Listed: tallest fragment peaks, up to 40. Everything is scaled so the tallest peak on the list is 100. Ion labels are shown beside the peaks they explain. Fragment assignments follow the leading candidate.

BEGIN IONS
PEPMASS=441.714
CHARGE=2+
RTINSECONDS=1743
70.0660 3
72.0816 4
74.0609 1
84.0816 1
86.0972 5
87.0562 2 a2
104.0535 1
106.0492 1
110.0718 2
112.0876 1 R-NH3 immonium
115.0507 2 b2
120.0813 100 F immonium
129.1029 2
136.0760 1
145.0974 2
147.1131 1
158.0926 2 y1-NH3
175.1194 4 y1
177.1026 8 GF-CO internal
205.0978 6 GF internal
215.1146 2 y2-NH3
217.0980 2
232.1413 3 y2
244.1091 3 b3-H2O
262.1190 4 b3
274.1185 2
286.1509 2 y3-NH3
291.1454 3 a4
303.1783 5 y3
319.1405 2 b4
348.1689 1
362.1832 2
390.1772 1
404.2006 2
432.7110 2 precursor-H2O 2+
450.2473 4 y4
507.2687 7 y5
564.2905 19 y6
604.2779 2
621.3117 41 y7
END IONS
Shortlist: {"GGFGGGFAGR": 0.99}
Formula: C39H55N13O11
Intensity explained: 86%
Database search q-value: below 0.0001
Organism: Gibberella zeae
Neutral mass: 881.413 Da
Stretches of unproven order: none

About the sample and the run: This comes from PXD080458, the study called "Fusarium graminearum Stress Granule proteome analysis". organism=Fusarium graminearum. Recorded for this sample: extract: stress granule-enriched fraction. Cleavage enzyme: trypsin. The instrument was Q Exactive.